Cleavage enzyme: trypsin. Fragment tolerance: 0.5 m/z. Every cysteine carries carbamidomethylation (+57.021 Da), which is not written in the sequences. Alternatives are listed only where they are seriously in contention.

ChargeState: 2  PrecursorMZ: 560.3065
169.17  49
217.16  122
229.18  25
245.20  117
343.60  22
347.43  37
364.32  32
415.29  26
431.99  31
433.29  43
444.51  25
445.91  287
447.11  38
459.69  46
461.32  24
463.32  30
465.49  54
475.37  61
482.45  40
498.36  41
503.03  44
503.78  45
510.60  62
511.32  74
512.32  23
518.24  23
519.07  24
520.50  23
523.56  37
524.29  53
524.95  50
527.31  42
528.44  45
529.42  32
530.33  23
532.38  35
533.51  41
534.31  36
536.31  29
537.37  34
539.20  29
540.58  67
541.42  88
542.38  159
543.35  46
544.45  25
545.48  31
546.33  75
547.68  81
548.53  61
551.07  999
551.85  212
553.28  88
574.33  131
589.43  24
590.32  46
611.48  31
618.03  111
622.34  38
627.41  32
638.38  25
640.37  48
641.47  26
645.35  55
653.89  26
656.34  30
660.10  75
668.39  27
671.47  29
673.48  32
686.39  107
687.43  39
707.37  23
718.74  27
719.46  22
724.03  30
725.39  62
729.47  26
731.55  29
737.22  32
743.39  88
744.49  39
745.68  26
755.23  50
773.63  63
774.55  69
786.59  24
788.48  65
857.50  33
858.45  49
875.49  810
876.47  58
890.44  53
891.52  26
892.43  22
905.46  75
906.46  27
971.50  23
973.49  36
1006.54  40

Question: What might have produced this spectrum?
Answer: IMSDVVQTVK, 99%

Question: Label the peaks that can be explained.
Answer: 551.07 = prec-H2O^2, 875.49 = y8, 574.33 = y5, 217.16 = a2, 245.20 = b2, 546.33 = b5, 788.48 = y7, 475.37 = y4, 876.47 = y8+i, 645.35 = b6, 1006.54 = y9, 973.49 = b9, 673.48 = y6, 627.41 = b6-H2O, 229.18 = y2-NH3

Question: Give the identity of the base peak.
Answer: The signal at m/z 551.07 corresponds to prec-H2O^2, namely the whole peptide after loss of water.

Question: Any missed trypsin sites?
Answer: Count: 0.